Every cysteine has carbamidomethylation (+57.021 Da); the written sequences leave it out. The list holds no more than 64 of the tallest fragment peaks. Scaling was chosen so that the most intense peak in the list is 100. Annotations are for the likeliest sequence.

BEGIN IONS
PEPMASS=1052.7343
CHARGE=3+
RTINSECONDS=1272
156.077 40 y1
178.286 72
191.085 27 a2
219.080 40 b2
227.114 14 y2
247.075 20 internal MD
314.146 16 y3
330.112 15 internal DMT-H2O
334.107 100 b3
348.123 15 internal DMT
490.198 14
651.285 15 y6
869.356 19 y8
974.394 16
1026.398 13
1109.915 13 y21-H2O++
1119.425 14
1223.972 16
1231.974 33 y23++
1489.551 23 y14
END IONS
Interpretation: SMDMTQPEGEHSAHEGMEGMDMSHAESAH [90%]
PTMs: none; Formula: C123H186N38O50S5; Calculated monoisotopic mass: 3155.1784 Da; Precursor mass error: +0.9 ppm; Explained intensity: 73%; Source protein: Cytochrome bo(3) ubiquinol oxidase subunit 2 (cyoA, P0ABJ1); Taxon: Escherichia coli; Neutral mass: 3155.181 Da; Order not shown by the fragments: S1-M2, M4-Q6, P7-E15, G16-D21, M22-S23, H24-E26

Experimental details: Sample: Escherichia coli. Sample details: run type: fraction series; strain: K12; material: affinity pull-down eluate from cell lysate; genotype: SPA-tagged yacL; treatment: anti-FLAG pull-down, bait YacL; extract: sulfo-SDA crosslinked tryptic peptides, peptide size exclusion fraction; fraction: SEC fraction 07. Protease: trypsin. For these measurements the instrument was Orbitrap Fusion Lumos.